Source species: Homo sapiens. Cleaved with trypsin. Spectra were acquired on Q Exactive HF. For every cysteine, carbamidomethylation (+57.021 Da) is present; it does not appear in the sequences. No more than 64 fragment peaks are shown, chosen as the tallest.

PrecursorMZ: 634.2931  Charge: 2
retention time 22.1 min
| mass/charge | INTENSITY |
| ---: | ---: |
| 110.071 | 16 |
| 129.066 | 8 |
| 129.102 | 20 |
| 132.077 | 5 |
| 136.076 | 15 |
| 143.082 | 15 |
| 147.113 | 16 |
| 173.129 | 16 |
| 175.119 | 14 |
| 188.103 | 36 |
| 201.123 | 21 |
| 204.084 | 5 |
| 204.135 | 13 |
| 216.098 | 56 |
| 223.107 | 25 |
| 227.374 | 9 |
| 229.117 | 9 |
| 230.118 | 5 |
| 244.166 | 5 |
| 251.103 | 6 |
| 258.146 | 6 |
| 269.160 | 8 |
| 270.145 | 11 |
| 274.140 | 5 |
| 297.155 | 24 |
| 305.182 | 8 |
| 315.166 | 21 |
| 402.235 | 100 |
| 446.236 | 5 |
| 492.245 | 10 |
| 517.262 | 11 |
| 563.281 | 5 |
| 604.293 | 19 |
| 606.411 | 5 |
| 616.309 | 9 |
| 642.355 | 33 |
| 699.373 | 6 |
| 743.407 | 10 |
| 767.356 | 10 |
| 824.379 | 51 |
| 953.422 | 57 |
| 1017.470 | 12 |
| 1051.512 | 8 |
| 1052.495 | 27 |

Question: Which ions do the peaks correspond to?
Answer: 129.102 = y1-H2O; 136.076 = imm. Y; 147.113 = y1; 173.129 = internal-TV-CO; 188.103 = a2; 201.123 = internal-TV; 204.135 = y2; 216.098 = b2; 223.107 = internal-YS-CO; 229.117 = internal-VE; 251.103 = internal-YS; 297.155 = b3-H2O; 305.182 = y3; 315.166 = b3; 402.235 = y4; 517.262 = y5; 604.293 = y6; 767.356 = y7; 824.379 = y8; 953.422 = y9; 1052.495 = y10

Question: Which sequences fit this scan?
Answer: {"NTVEGYSDPTGK": "99%"}

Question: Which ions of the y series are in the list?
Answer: y1, y2, y3, y4, y5, y6, y7, y8, y9 and y10.

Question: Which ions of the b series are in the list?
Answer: b2 and b3.

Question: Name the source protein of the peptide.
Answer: 5,6-dihydroxyindole-2-carboxylic acid oxidase (TYRP1, P17643), residues 357 to 368.